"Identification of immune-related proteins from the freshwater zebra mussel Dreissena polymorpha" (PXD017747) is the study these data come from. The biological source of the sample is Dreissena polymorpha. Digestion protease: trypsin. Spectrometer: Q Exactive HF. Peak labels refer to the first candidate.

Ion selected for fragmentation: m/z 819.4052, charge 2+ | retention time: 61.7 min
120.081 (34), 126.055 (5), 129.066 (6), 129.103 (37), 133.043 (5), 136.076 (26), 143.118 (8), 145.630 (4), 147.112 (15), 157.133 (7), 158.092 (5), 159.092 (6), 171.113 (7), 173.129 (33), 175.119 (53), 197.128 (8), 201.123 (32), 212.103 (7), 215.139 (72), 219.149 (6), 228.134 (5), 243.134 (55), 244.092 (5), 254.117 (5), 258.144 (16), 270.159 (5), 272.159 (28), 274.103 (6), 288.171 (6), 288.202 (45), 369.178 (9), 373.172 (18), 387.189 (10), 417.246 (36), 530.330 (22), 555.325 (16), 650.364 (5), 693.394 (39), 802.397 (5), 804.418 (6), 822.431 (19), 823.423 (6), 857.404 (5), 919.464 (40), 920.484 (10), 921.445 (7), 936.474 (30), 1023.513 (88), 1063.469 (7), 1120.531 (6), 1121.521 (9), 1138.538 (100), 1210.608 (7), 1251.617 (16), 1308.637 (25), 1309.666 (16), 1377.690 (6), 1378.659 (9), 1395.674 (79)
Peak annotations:
ion	m/z
imm. Y	136.076
int. GL-28	143.118
y1-17	158.092
int. GL	171.113
y1	175.119
a2	215.139
b2	243.134
int. NE	244.092
int. SGL	258.144
int. ESG	274.103
y2	288.202
b4-18	369.178
int. SGLD	373.172
b4	387.189
y3	417.246
y4	530.330
y5	693.394
y6-18	804.418
y6	822.431
y7	936.474
y8	1023.513
y9-18	1120.531
y9-17	1121.521
y9	1138.538
y10	1251.617
y11	1308.637
y12-17	1378.659
y12	1395.674
Leading candidate: IESGLDSNEYIEIR
Estimated probability: 99%
PTMs: none; Monoisotopic mass: 1636.7944 Da; Precursor mass error: +0.9 ppm; Protein match: Laminin G domain-containing protein (DPMN_186673, A0A9D4I9K3); Species: Dreissena polymorpha; Precursor neutral mass: 1636.796 Da